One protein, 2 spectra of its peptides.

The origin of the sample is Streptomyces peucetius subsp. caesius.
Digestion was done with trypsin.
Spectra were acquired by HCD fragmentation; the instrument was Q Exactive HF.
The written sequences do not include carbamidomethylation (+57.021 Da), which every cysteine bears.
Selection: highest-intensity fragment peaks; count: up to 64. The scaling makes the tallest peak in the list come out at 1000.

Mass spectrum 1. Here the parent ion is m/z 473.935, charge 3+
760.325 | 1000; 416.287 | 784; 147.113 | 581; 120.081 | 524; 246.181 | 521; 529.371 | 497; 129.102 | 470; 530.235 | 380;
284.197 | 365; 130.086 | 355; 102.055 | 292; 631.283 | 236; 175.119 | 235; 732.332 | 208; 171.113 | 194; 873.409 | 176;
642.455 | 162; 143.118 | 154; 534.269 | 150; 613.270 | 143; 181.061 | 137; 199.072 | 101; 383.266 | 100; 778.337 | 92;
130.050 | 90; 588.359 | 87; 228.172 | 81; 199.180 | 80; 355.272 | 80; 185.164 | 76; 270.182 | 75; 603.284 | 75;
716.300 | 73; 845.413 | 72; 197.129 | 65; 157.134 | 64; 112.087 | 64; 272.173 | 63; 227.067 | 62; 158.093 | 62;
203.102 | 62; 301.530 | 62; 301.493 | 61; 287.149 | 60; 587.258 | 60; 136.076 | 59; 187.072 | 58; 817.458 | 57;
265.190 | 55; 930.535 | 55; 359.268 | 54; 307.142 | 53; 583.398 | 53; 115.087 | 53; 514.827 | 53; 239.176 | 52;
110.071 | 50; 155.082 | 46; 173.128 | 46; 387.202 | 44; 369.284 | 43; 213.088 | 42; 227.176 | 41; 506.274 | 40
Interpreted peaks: [(147.113, "y1 +K"), (246.181, "y2 +V"), (359.268, "y3 +L"), (416.287, "y4 +G"), (529.371, "y5 +L"), (265.190, "y5^2+"), (642.455, "y6 +I"), (514.827, "y9^2+ +RTE"), (588.359, "y10^2+ +F"), (778.337, "b6"), (129.102, "y1-H2O"), (130.086, "y1-NH3"), (228.172, "y2-H2O"), (227.067, "b2-H2O"), (530.235, "b4-H2O"), (631.283, "b5-H2O"), (760.325, "b6-H2O"), (873.409, "b7-H2O"), (102.055, "a1"), (143.118, "internal LG-CO"), (171.113, "internal LG"), (199.180, "internal IL-CO"), (227.176, "internal IL"), (270.182, "internal GLV"), (284.197, "internal ILG"), (383.266, "internal LGLV"), (387.202, "internal RTE"), (534.269, "internal FRTE"), (112.087, "immonium R-NH3"), (120.081, "immonium F")]
ID: EDFRTEILGLVK
Est. probability: 0.99

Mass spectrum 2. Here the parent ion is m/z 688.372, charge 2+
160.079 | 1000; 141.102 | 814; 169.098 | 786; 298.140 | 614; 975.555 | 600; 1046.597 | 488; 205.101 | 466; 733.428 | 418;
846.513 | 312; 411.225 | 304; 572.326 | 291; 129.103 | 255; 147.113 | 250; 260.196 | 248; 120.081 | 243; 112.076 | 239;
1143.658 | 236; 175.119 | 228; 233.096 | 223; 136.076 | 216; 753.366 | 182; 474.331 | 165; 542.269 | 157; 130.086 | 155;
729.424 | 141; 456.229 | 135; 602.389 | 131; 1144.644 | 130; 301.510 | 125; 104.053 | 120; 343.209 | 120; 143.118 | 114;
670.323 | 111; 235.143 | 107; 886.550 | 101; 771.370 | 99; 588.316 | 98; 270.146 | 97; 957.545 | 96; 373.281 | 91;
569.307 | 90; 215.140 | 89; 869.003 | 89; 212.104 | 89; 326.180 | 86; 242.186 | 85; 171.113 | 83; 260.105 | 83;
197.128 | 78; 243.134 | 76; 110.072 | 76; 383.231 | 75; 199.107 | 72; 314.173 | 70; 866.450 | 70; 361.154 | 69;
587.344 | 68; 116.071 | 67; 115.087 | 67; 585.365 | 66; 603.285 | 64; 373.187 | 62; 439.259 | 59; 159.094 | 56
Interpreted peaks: [(147.113, "y1 +K"), (260.196, "y2 +L"), (373.281, "y3 +I"), (474.331, "y4 +T"), (602.389, "y5 +Q"), (733.428, "y6 +M"), (846.513, "y7 +L"), (975.555, "y8 +E"), (1046.597, "y9 +A"), (572.326, "y10^2+ +P"), (233.096, "b2 +MT"), (129.103, "y1-H2O"), (130.086, "y1-NH3"), (242.186, "y2-H2O"), (585.365, "y5-NH3"), (957.545, "y8-H2O"), (205.101, "a2"), (270.146, "internal TPA"), (298.140, "internal PAE"), (314.173, "internal AEL"), (361.154, "internal MQT"), (411.225, "internal PAEL"), (542.269, "internal PAELM"), (670.323, "internal PAELMQ"), (104.053, "immonium M")]
ID: MTPAELMQTILK
Est. probability: 0.99

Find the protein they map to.
NAD-glutamate dehydrogenase (OGH68_13615, A0ABY6I991).